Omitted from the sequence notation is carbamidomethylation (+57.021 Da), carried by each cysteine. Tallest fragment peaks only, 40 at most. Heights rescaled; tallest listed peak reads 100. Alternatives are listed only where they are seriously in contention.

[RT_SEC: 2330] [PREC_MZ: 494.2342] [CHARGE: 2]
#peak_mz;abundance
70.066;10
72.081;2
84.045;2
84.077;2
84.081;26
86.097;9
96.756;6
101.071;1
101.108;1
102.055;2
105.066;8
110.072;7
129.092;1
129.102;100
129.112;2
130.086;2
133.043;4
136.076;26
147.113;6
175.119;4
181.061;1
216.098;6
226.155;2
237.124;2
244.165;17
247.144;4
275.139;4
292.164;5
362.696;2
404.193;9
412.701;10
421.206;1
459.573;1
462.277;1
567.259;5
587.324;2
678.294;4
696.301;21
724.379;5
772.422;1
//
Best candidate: YKEYCPK
Certainty: firm
Next best: none found
Monoisotopic mass: 986.4532 Da; Mass error: +0.7 ppm; Matched intensity: 79%; Cleavages seen: 6 of 6; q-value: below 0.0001; Protein match: 1-phosphatidylinositol-5-phosphate 4-kinase (TRIADDRAFT_22804, B3RQQ3); Position in protein: 86-92
Peak assignments:
147.113,y1
244.165,y2
404.193,y3
567.259,y4
696.301,y5
412.701,y6++
292.164,b2
421.206,b3
129.102,y1-H2O
130.086,y1-NH3
226.155,y2-H2O
678.294,y5-H2O
275.139,b2-NH3
70.066,imm(P)
84.045,imm(E-H2O)
84.081,imm(K-NH3)
101.108,imm(K)
102.055,imm(E)
133.043,imm(C(cam))
136.076,imm(Y)

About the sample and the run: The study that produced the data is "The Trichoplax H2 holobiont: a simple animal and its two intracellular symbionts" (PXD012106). Taxonomy: Trichoplax sp. H2. Sample conditions: material: whole animals. Digestion of the proteins employed trypsin. Note that the data were acquired on Q Exactive with HCD fragmentation.